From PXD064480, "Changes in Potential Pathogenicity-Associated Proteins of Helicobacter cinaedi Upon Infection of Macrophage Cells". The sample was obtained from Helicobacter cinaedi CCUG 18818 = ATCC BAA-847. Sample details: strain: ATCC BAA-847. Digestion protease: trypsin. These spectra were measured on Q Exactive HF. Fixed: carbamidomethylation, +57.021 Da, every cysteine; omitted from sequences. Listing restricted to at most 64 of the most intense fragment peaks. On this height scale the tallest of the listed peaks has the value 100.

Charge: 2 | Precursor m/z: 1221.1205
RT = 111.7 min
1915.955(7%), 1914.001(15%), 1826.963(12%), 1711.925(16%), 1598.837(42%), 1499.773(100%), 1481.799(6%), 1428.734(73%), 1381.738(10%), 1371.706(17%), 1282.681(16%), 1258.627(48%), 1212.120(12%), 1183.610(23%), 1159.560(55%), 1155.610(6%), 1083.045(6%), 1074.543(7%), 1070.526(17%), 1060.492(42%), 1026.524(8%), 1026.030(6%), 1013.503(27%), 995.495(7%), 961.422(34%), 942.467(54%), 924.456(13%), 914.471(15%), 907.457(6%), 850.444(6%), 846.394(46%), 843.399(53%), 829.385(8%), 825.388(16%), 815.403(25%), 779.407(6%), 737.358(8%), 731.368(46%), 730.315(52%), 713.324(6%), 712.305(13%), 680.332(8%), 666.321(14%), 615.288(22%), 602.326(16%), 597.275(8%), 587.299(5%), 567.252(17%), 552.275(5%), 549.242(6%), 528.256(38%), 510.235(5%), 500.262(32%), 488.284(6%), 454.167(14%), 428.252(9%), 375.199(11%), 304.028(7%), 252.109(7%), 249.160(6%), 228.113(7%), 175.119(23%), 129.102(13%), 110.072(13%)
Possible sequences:
#1 YLGGHSDLVAGLVVVDDENLAER: almost certain, 99%
Elemental formula: C106H169N29O37 | Calculated mass: 2440.2234 Da | Error: +1.2 ppm | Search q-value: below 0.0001
Peak annotations:
- 110.072: H immonium
- 175.119: y1
- 249.160: a2
- 252.109: internal GGH
- 375.199: y3
- 488.284: y4
- 500.262: a5
- 528.256: b5
- 597.275: b6-H2O
- 602.326: y5
- 615.288: b6
- 712.305: b7-H2O
- 730.315: b7
- 731.368: y6
- 815.403: a8
- 825.388: b8-H2O
- 843.399: b8
- 846.394: y7
- 914.471: a9
- 924.456: b9-H2O
- 942.467: b9
- 961.422: y8
- 995.495: b10-H2O
- 1013.503: b10
- 1026.030: y19++
- 1026.524: y19++ isotope
- 1060.492: y9
- 1070.526: b11
- 1083.045: y21++
- 1155.610: a12
- 1159.560: y10
- 1183.610: b12
- 1212.120: parent-H2O++
- 1258.627: y11
- 1282.681: b13
- 1371.706: y12
- 1381.738: b14
- 1428.734: y13
- 1499.773: y14
- 1598.837: y15
- 1711.925: y16
- 1826.963: y17